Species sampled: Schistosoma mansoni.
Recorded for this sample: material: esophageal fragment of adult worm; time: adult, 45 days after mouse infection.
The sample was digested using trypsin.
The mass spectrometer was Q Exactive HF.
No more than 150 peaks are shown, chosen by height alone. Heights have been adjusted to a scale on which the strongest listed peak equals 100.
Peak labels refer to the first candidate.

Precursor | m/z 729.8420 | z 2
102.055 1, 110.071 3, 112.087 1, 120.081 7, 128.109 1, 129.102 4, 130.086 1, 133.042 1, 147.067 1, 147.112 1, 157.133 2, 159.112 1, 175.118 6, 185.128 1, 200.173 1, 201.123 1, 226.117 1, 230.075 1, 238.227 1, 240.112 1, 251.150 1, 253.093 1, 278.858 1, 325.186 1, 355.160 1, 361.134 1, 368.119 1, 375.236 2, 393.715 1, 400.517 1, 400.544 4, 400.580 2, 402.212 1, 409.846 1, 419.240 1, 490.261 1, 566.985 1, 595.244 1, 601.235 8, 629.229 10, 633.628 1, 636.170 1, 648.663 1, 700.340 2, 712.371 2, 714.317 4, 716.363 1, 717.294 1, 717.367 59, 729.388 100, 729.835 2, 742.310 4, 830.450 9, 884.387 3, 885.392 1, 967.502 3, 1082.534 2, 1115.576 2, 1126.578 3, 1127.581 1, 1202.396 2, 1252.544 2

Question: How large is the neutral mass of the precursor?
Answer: 1457.669 Da [(m/z − 1.00728) × 2].

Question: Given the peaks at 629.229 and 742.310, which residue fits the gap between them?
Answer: Gap 113.081: leucine or isoleucine (L/I), residue mass 113.084.

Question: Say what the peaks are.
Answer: 175.118 (y1), 419.240 (y3), 717.367 (y6), 830.450 (y7), 967.502 (y8), 1082.534 (y9), 629.229 (b5), 742.310 (b6), 402.212 (y3-NH3), 700.340 (y6-NH3), 601.235 (a5), 714.317 (a6), 729.835 (precursor^2), 230.075 (int. ND), 251.150 (int. HI), 253.093 (int. DH), 325.186 (int. IPN), 368.119 (int. DDH), 110.071 (imm. H), 112.087 (imm. R-NH3), 120.081 (imm. F)

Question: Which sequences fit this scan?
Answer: FNDDHIPNSPFR [near certain, 99%]

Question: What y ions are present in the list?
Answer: y1, y3, y6, y7, y8 and y9.

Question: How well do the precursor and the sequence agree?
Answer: The expected m/z is 729.8417, making the error +0.5 ppm.